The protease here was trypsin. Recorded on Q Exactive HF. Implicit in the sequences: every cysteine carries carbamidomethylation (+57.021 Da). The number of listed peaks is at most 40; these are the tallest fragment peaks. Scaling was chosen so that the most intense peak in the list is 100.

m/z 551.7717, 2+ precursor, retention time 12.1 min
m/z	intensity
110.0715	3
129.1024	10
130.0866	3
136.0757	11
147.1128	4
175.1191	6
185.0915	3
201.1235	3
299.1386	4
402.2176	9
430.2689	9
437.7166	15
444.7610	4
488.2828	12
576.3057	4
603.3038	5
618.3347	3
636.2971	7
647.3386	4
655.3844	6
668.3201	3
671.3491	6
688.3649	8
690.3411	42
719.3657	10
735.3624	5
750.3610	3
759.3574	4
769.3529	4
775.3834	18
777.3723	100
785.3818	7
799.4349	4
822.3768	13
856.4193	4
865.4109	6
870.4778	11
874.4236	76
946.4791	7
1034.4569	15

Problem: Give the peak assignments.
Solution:
- 175.1191: y1+ +R
- 488.2828: y4+ +EAI
- 603.3038: y5+ +D
- 690.3411: y6+ +S
- 777.3723: y7+ +S
- 874.4236: y8+ +P
- 437.7166: y8++
- 759.3574: y7-H2O+
- 856.4193: y8-H2O+
- 201.1235: a2+
- 185.0915: int. PS

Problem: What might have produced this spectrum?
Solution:
* IDPSSDEAIR (0.99)

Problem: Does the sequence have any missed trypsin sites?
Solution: Zero missed sites.

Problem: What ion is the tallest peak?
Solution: What appears at m/z 777.3723 is y7+, namely the last 7 residues (SSDEAIR), charge 1+.

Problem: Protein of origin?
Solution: Uncharacterized protein (PPAR00522_LOCUS15713, A0A7S0V7U5, Polytomella parva), residues 527 to 536.